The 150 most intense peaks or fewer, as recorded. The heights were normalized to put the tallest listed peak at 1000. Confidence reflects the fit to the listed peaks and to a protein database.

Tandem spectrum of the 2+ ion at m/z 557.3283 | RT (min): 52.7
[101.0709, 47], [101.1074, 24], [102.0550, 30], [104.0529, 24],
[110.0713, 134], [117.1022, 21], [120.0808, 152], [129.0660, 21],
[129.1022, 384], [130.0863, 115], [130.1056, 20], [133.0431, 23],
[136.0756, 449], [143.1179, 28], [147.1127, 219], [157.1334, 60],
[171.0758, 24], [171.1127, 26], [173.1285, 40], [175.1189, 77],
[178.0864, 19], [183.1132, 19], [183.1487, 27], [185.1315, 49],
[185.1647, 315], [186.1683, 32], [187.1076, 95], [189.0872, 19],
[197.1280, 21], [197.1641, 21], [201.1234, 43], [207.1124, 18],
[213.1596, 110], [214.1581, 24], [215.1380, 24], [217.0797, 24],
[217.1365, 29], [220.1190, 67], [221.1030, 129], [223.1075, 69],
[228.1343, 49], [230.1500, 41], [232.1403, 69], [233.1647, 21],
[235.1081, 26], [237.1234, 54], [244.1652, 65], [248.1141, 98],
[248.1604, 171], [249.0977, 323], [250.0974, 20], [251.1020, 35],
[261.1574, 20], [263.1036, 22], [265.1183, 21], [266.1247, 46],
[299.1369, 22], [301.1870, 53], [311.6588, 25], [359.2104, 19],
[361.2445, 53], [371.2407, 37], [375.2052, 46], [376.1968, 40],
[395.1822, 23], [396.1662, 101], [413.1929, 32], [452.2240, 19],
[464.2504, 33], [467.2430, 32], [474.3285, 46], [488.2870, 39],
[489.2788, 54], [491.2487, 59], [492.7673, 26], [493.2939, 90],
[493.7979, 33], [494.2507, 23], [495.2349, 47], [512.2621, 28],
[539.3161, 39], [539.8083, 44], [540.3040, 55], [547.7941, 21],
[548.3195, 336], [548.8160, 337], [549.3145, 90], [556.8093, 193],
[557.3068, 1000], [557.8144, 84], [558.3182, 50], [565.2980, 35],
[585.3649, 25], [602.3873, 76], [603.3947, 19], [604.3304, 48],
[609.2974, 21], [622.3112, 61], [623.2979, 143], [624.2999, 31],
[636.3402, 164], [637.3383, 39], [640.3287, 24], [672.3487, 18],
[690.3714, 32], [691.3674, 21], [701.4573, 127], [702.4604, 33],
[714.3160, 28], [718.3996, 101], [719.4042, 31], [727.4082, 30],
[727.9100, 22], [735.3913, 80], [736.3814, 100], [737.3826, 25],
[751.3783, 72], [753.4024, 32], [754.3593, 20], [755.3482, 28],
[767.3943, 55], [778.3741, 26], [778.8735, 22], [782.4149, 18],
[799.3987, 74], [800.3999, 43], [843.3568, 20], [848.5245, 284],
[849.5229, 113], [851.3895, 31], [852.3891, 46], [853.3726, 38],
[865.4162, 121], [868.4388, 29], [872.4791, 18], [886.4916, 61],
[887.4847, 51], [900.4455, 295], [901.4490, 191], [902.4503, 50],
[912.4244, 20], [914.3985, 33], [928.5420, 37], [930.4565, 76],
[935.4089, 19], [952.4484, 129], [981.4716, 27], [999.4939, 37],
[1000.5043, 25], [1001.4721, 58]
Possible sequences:
1. QHFVQLLTK (prob. 90%)
Mods: none
Chemical formula: C52H84N14O13
Monoisotopic mass: 1112.6342 Da
Error: +7.0 ppm
Backbone bonds with an ion: 8 of 8
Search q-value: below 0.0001
Assigned peaks: 101.0709 a1, 101.1074 immonium K, 110.0713 immonium H, 120.0808 immonium F, 129.1022 y1-H2O, 130.0863 y1-NH3, 130.1056 y1-H2O 13C, 147.1127 y1, 197.1280 int. LT-H2O, 215.1380 int. LT, 228.1343 int. VQ, 230.1500 y2-H2O, 248.1141 b2-H2O, 248.1604 y2, 249.0977 b2-NH3, 266.1247 b2, 311.6588 b5-H2O 2+, 361.2445 y3, 375.2052 int. FVQ, 395.1822 b3-H2O, 396.1662 b3-NH3, 413.1929 b3, 474.3285 y4, 488.2870 int. FVQL, 493.2939 y8 2+, 493.7979 y8 2+ 13C, 494.2507 b4-H2O, 495.2349 b4-NH3, 512.2621 b4, 548.3195 prec-H2O 2+, 548.8160 prec-NH3 2+, 549.3145 prec-NH3 2+ 13C, 585.3649 y5-NH3, 602.3873 y5, 603.3947 y5 13C, 622.3112 b5-H2O, 623.2979 b5-NH3, 624.2999 b5-NH3 13C, 701.4573 y6, 702.4604 y6 13C, 735.3913 b6-H2O, 736.3814 b6-NH3, 737.3826 b6-NH3 13C, 753.4024 b6, 848.5245 y7, 849.5229 y7 13C
Further peaks fit a co-eluting peptide: LVTYATYGPK/2 at m/z 556.80, with 213.1596 b2, 244.1652 y2, 301.1870 y3, 464.2504 y4, 565.2980 y5, 799.3987 y7, 900.4455 y8

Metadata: Digestion protease: trypsin. These are HCD spectra acquired on Orbitrap Exploris 480.